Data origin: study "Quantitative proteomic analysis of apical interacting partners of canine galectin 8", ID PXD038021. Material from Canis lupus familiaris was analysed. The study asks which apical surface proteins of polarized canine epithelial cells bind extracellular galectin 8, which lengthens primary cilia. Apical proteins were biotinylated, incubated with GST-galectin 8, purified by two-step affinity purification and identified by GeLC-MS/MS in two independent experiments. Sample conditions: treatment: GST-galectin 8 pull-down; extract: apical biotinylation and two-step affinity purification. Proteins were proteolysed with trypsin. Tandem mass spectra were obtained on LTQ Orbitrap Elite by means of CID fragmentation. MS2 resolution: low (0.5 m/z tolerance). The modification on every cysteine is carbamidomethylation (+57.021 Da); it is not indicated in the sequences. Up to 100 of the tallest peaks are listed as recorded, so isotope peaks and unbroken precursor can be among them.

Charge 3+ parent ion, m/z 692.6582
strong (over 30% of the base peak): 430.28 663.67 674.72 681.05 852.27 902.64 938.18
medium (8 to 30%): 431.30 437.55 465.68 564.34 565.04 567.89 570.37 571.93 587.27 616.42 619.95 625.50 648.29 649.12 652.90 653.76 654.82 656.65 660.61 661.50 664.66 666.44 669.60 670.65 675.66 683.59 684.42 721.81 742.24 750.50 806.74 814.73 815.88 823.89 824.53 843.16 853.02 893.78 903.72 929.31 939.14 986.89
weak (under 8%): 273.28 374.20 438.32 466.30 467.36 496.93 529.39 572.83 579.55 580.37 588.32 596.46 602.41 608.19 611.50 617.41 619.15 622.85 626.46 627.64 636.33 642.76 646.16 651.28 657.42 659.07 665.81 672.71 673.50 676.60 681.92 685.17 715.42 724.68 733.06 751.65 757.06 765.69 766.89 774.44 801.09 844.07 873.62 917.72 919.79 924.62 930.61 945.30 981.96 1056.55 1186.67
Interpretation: NSATGYRPSPDGPCSVPSAR
Match confidence: 99%
PTMs: only the fixed ones
Chemical formula: C85H134N28O31S
Calculated mass: 2074.9491 Da
Precursor mass error: +1.8 ppm
Explained intensity: 33%
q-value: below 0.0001
Taxon: Canis lupus
Observed mass: 2074.953 Da
Assignments: y4+ = 430.28, y5+ = 529.39, y6+ = 616.42, y9++ = 465.68, y11++ = 571.93, y13++ = 663.67, y14++ = 742.24, y16++ = 852.27, y17++ = 902.64, y18++ = 938.18, b3+ = 273.28, b4+ = 374.20, b7+ = 750.50, b15++ = 774.44, b14-H2O++ = 721.81, b16++ or y15++ = 823.89, y6+ isotope = 617.41, b7+ isotope = 751.65